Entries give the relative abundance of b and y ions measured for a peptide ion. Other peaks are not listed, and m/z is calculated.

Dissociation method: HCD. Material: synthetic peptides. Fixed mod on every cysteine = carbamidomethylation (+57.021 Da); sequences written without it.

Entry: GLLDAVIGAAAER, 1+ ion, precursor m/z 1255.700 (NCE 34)
Mz=171.113 int=2 ion=b2
Mz=175.119 int=28 ion=y1
Mz=284.197 int=3 ion=b3
Mz=304.162 int=3 ion=y2
Mz=375.199 int=4 ion=y3
Mz=399.224 int=8 ion=b4
Mz=446.236 int=5 ion=y4
Mz=470.261 int=15 ion=b5
Mz=517.273 int=4 ion=y5
Mz=569.329 int=17 ion=b6
Mz=574.294 int=7 ion=y6
Mz=682.413 int=3 ion=b7
Mz=687.378 int=5 ion=y7
Mz=739.435 int=2 ion=b8
Mz=786.447 int=3 ion=y8
Mz=810.472 int=3 ion=b9
Mz=857.484 int=100 ion=y9
Mz=881.509 int=2 ion=b10
Mz=972.511 int=4 ion=y10
Mz=1081.589 int=1 ion=b12
Mz=1085.595 int=1 ion=y11

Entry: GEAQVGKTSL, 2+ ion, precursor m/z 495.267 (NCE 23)
Mz=132.102 int=14 ion=y1
Mz=187.071 int=37 ion=b2
Mz=219.134 int=14 ion=y2
Mz=258.108 int=23 ion=b3
Mz=320.182 int=6 ion=y3
Mz=366.716 int=11 ion=y7++
Mz=386.167 int=21 ion=b4
Mz=402.235 int=33 ion=y8++
Mz=429.719 int=4 ion=b9++
Mz=448.277 int=5 ion=y4
Mz=466.756 int=1 ion=y9++
Mz=485.235 int=27 ion=b5
Mz=505.298 int=100 ion=y5
Mz=542.257 int=3 ion=b6
Mz=604.366 int=77 ion=y6
Mz=670.352 int=5 ion=b7
Mz=732.425 int=21 ion=y7
Mz=771.400 int=14 ion=b8
Mz=803.462 int=26 ion=y8
Mz=858.432 int=17 ion=b9

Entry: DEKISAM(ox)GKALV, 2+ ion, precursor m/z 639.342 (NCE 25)
Mz=118.086 int=2 ion=y1
Mz=231.170 int=14 ion=y2
Mz=245.077 int=8 ion=b2
Mz=302.207 int=3 ion=y3
Mz=373.172 int=19 ion=b3
Mz=430.302 int=2 ion=y4
Mz=486.256 int=40 ion=b4
Mz=487.324 int=8 ion=y5
Mz=488.742 int=7 ion=b9++
Mz=517.307 int=34 ion=y10++
Mz=524.261 int=52 ion=b10++
Mz=573.288 int=10 ion=b5
Mz=580.803 int=100 ion=b11++
Mz=581.829 int=44 ion=y11++
Mz=634.359 int=9 ion=y6
Mz=644.325 int=6 ion=b6
Mz=705.396 int=9 ion=y7
Mz=791.360 int=9 ion=b7
Mz=792.428 int=42 ion=y8
Mz=848.382 int=3 ion=b8
Mz=905.512 int=22 ion=y9
Mz=976.477 int=9 ion=b9
Mz=1033.607 int=3 ion=y10
Mz=1047.514 int=8 ion=b10
Mz=1160.598 int=1 ion=b11

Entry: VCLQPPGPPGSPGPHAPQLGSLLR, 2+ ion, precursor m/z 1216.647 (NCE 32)
Mz=175.119 int=4 ion=y1
Mz=260.106 int=16 ion=b2
Mz=373.190 int=8 ion=b3
Mz=501.249 int=4 ion=b4
Mz=545.341 int=4 ion=y5
Mz=598.302 int=2 ion=b5
Mz=671.883 int=3 ion=y13++
Mz=752.376 int=2 ion=b7
Mz=840.963 int=12 ion=y17++
Mz=849.429 int=1 ion=b8
Mz=869.473 int=14 ion=y18++
Mz=883.536 int=17 ion=y8
Mz=918.000 int=8 ion=y19++
Mz=954.573 int=6 ion=y9
Mz=966.526 int=100 ion=y20++
Mz=1090.535 int=2 ion=b11
Mz=1188.685 int=2 ion=y11
Mz=1245.706 int=2 ion=y12
Mz=1342.759 int=12 ion=y13
Mz=1429.791 int=2 ion=y14
Mz=1486.812 int=1 ion=y15
Mz=1549.758 int=2 ion=b16
Mz=1583.865 int=3 ion=y16
Mz=1680.918 int=4 ion=y17
Mz=1737.939 int=3 ion=y18
Mz=1834.992 int=6 ion=y19
Mz=1932.045 int=5 ion=y20

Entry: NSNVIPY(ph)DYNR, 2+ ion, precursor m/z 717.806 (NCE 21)
Mz=202.082 int=6 ion=b2
Mz=316.125 int=9 ion=b3
Mz=415.194 int=45 ion=b4
Mz=454.171 int=3 ion=y6++
Mz=510.713 int=3 ion=y7++
Mz=528.278 int=28 ion=b5
Mz=617.269 int=2 ion=y9++
Mz=907.335 int=100 ion=y6
Mz=1020.419 int=41 ion=y7
Mz=1119.487 int=6 ion=y8
Mz=1233.530 int=2 ion=y9

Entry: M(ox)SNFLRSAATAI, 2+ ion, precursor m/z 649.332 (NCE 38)
Mz=132.102 int=100 ion=y1
Mz=203.139 int=82 ion=y2
Mz=235.075 int=73 ion=b2
Mz=304.187 int=7 ion=y3
Mz=349.118 int=27 ion=b3
Mz=383.189 int=12 ion=b6++
Mz=426.705 int=29 ion=b7++
Mz=462.224 int=21 ion=b8++
Mz=496.186 int=17 ion=b4
Mz=497.742 int=9 ion=b9++
Mz=548.266 int=2 ion=b10++
Mz=609.270 int=3 ion=b5
Mz=689.394 int=22 ion=y7
Mz=765.371 int=11 ion=b6
Mz=802.478 int=20 ion=y8
Mz=852.403 int=10 ion=b7
Mz=923.440 int=23 ion=b8
Mz=949.547 int=24 ion=y9
Mz=994.477 int=40 ion=b9
Mz=1063.589 int=24 ion=y10
Mz=1095.525 int=15 ion=b10
Mz=1150.621 int=13 ion=y11
Mz=1166.562 int=8 ion=b11

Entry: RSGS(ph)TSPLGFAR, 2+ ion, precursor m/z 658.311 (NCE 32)
Mz=175.119 int=100 ion=y1
Mz=244.140 int=26 ion=b2
Mz=246.156 int=14 ion=y2
Mz=301.162 int=11 ion=b3
Mz=393.224 int=7 ion=y3
Mz=450.246 int=21 ion=y4
Mz=656.240 int=14 ion=b6
Mz=660.383 int=87 ion=y6
Mz=747.415 int=38 ion=y7
Mz=848.462 int=86 ion=y8
Mz=923.398 int=13 ion=b9
Mz=1070.467 int=14 ion=b10
Mz=1141.504 int=10 ion=b11

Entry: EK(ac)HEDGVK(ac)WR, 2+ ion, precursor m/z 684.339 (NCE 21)
Mz=175.119 int=9 ion=y1
Mz=300.155 int=19 ion=b2
Mz=361.198 int=10 ion=y2
Mz=437.214 int=17 ion=b3
Mz=531.304 int=14 ion=y3
Mz=534.765 int=100 ion=y8++
Mz=566.257 int=13 ion=b4
Mz=619.817 int=26 ion=y9++
Mz=681.284 int=15 ion=b5
Mz=687.394 int=22 ion=y5
Mz=802.421 int=25 ion=y6
Mz=837.374 int=13 ion=b7
Mz=931.463 int=27 ion=y7
Mz=1007.479 int=6 ion=b8
Mz=1068.522 int=41 ion=y8
Mz=1193.559 int=6 ion=b9

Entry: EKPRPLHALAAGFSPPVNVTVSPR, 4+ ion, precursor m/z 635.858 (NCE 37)
Mz=175.119 int=13 ion=y1
Mz=258.145 int=3 ion=b2
Mz=272.172 int=9 ion=y2
Mz=359.204 int=22 ion=y3
Mz=429.751 int=13 ion=b7++
Mz=458.272 int=34 ion=y4
Mz=465.269 int=34 ion=b8++
Mz=484.780 int=5 ion=y9++
Mz=511.299 int=6 ion=b4
Mz=521.811 int=25 ion=b9++
Mz=524.960 int=4 ion=b15+++
Mz=533.306 int=45 ion=y10++
Mz=557.330 int=37 ion=b10++
Mz=559.320 int=100 ion=y5
Mz=590.333 int=2 ion=b17+++
Mz=592.849 int=26 ion=b11++
Mz=608.352 int=4 ion=b5
Mz=621.359 int=47 ion=b12++
Mz=658.388 int=33 ion=y6
Mz=694.893 int=20 ion=b13++
Mz=729.411 int=73 ion=y21+++
Mz=738.410 int=41 ion=b14++
Mz=772.431 int=72 ion=y7
Mz=786.936 int=2 ion=b15++
Mz=858.494 int=7 ion=b7
Mz=871.500 int=18 ion=y8
Mz=884.996 int=3 ion=b17++
Mz=929.532 int=7 ion=b8
Mz=942.018 int=3 ion=b18++
Mz=968.552 int=43 ion=y9
Mz=1042.616 int=5 ion=b9
Mz=1065.605 int=6 ion=y10
Mz=1113.653 int=3 ion=b10
Mz=1184.690 int=2 ion=b11
Mz=1241.711 int=3 ion=b12
Mz=1388.780 int=3 ion=b13
Mz=1475.812 int=3 ion=b14

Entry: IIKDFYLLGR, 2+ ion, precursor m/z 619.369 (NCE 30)
Mz=175.119 int=3 ion=y1
Mz=227.175 int=11 ion=b2
Mz=232.140 int=6 ion=y2
Mz=345.224 int=7 ion=y3
Mz=458.309 int=10 ion=y4
Mz=470.297 int=8 ion=b4
Mz=506.285 int=100 ion=y8++
Mz=562.827 int=23 ion=y9++
Mz=617.366 int=3 ion=b5
Mz=621.372 int=19 ion=y5
Mz=768.440 int=41 ion=y6
Mz=780.429 int=3 ion=b6
Mz=883.467 int=86 ion=y7
Mz=893.513 int=2 ion=b7
Mz=1011.562 int=78 ion=y8
Mz=1124.646 int=6 ion=y9

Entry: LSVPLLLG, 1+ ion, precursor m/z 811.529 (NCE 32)
Mz=189.123 int=7 ion=y2
Mz=201.123 int=4 ion=b2
Mz=300.192 int=4 ion=b3
Mz=302.207 int=20 ion=y3
Mz=397.245 int=10 ion=b4
Mz=415.292 int=4 ion=y4
Mz=510.329 int=10 ion=b5
Mz=512.344 int=100 ion=y5
Mz=623.413 int=7 ion=b6

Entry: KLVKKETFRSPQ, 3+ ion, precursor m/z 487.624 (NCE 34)
Mz=147.076 int=8 ion=y1
Mz=242.186 int=4 ion=b2
Mz=244.129 int=19 ion=y2
Mz=299.226 int=4 ion=b5++
Mz=331.161 int=5 ion=y3
Mz=341.255 int=7 ion=b3
Mz=363.747 int=9 ion=b6++
Mz=368.193 int=2 ion=y6++
Mz=414.271 int=3 ion=b7++
Mz=469.350 int=9 ion=b4
Mz=487.262 int=16 ion=y4
Mz=496.762 int=24 ion=y8++
Mz=560.809 int=51 ion=y9++
Mz=565.856 int=2 ion=b9++
Mz=597.445 int=1 ion=b5
Mz=609.372 int=3 ion=b10++
Mz=610.343 int=65 ion=y10++
Mz=634.331 int=27 ion=y5
Mz=666.885 int=100 ion=y11++
Mz=735.378 int=44 ion=y6
Mz=864.421 int=41 ion=y7
Mz=992.516 int=26 ion=y8
Mz=1120.611 int=4 ion=y9

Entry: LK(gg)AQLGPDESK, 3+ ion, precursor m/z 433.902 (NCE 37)
Mz=147.113 int=31 ion=y1
Mz=178.618 int=1 ion=b2++
Mz=214.137 int=4 ion=b3++
Mz=234.145 int=98 ion=y2
Mz=278.166 int=6 ion=b4++
Mz=288.137 int=59 ion=y5++
Mz=316.648 int=6 ion=y6++
Mz=356.229 int=34 ion=b2
Mz=363.187 int=45 ion=y3
Mz=427.266 int=29 ion=b3
Mz=478.214 int=84 ion=y4
Mz=555.325 int=59 ion=b4
Mz=575.267 int=100 ion=y5
Mz=632.289 int=78 ion=y6
Mz=668.409 int=1 ion=b5
Mz=745.373 int=12 ion=y7
Mz=944.468 int=2 ion=y9

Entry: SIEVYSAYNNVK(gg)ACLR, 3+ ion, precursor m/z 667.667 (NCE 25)
Mz=175.119 int=5 ion=y1
Mz=201.123 int=51 ion=b2
Mz=288.203 int=3 ion=y2
Mz=330.166 int=45 ion=b3
Mz=381.208 int=5 ion=y5++
Mz=429.234 int=16 ion=b4
Mz=430.742 int=2 ion=y6++
Mz=448.234 int=9 ion=y3
Mz=487.764 int=3 ion=y7++
Mz=519.271 int=25 ion=y4
Mz=544.785 int=7 ion=y8++
Mz=592.298 int=3 ion=b5
Mz=626.317 int=18 ion=y9++
Mz=661.835 int=18 ion=y10++
Mz=705.351 int=52 ion=y11++
Mz=750.367 int=1 ion=b7
Mz=761.409 int=30 ion=y5
Mz=786.883 int=100 ion=y12++
Mz=836.417 int=41 ion=y13++
Mz=860.477 int=8 ion=y6
Mz=900.939 int=80 ion=y14++
Mz=957.481 int=1 ion=y15++
Mz=974.520 int=11 ion=y7
Mz=1088.563 int=18 ion=y8
Mz=1251.626 int=10 ion=y9
Mz=1322.663 int=4 ion=y10
Mz=1409.695 int=3 ion=y11